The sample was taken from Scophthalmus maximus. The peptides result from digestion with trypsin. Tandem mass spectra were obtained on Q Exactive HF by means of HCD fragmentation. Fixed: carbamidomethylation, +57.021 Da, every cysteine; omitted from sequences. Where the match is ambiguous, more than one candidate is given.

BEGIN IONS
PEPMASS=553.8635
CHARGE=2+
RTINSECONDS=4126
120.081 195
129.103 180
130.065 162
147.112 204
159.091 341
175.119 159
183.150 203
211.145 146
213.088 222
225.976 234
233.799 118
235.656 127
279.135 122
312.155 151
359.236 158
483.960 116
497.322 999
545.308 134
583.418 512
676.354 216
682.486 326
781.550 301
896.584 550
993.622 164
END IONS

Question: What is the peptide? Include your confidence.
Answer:
1) LPDVVPLIIK	99%

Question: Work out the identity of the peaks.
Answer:
y1-H2O+ 129.103
y1+ 147.112
a2+ 183.150
b2+ 211.145
internal PD 213.088
internal PDV 312.155
y9++ 497.322
y5+ 583.418
y6+ 682.486
y7+ 781.550
y8+ 896.584
y9+ 993.622

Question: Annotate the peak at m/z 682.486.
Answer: At m/z 682.486 the ion is y6+, which denotes the last 6 residues (VPLIIK), charge 1+.